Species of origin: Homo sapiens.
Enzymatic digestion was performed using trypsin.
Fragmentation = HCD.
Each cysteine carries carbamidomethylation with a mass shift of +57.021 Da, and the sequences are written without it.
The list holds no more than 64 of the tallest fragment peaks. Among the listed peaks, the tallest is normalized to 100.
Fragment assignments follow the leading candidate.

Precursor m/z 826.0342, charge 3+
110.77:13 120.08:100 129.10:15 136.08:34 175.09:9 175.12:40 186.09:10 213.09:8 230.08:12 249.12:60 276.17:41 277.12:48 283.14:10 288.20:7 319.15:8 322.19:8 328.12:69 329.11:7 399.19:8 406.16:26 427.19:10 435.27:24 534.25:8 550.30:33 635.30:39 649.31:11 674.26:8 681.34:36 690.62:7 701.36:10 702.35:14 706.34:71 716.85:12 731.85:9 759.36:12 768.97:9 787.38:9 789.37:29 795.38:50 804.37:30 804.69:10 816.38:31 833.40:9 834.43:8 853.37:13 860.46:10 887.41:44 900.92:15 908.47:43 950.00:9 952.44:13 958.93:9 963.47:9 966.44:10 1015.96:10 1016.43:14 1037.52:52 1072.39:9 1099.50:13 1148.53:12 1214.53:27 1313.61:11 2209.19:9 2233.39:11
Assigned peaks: 175.12 -> y1+ +R; 276.17 -> y2+ +T; 534.25 -> y4+ +EE; 635.30 -> y5+ +T; 706.34 -> y6+ +A; 853.37 -> y7+ +M(ox); 427.19 -> y7++; 1016.43 -> y8+ +Y; 701.36 -> b5+; 816.38 -> b6+ +D; 887.41 -> b7+ +A; 1099.50 -> b9+ +PD; 1214.53 -> b10+ +D; 1313.61 -> b11+ +V; 789.37 -> y7-CH4SO+; 952.44 -> y8-CH4SO+; 328.12 -> internal-PDD; 120.08 -> immonium F; 136.08 -> immonium Y
Best hit: RMNWIDAPDDVFYM(ox)ATEETR (0.99)
PTMs: oxidation on M14
Elemental formula: C107H158N28O36S2
Protein match: Metastasis-associated protein MTA1 (MTA1, Q13330)
Position in protein: 647-666
Taxon: Homo sapiens
Measured neutral mass: 2475.081 Da